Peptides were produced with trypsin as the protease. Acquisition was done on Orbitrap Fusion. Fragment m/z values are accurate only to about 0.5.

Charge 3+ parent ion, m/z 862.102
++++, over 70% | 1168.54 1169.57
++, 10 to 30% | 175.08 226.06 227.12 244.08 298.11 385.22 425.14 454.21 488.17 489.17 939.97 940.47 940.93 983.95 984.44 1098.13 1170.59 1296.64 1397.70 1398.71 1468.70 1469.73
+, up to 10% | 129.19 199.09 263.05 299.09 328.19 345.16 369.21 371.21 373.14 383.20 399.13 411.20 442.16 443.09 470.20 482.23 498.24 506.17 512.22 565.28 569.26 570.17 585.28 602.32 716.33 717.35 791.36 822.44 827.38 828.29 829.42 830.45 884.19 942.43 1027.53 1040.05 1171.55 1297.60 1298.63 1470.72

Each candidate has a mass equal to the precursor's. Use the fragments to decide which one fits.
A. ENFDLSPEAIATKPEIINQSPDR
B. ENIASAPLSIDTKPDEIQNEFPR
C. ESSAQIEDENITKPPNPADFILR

A
Matched b and y ions: 18 for A, 3 for B and 2 for C.

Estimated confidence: 0.99
Peak assignments: 175.08 [y1] | 226.06 [b2-H2O] | 227.12 [b2-NH3] | 244.08 [b2] | 369.21 [y3-H2O] | 373.14 [b3-H2O] | 488.17 [b4-H2O] | 506.17 [b4] | 602.32 [y5] | 716.33 [y6] | 791.36 [y14^2] | 827.38 [y15^2] | 829.42 [y7] | 830.45 [y7 13C] | 940.47 [y17^2] | 942.43 [y8] | 983.95 [y18^2] | 1040.05 [y19^2] | 1168.54 [y10] | 1169.57 [y10 13C] | 1296.64 [y11] | 1297.60 [y11 13C] | 1397.70 [y12] | 1398.71 [y12 13C] | 1468.70 [y13] | 1469.73 [y13 13C]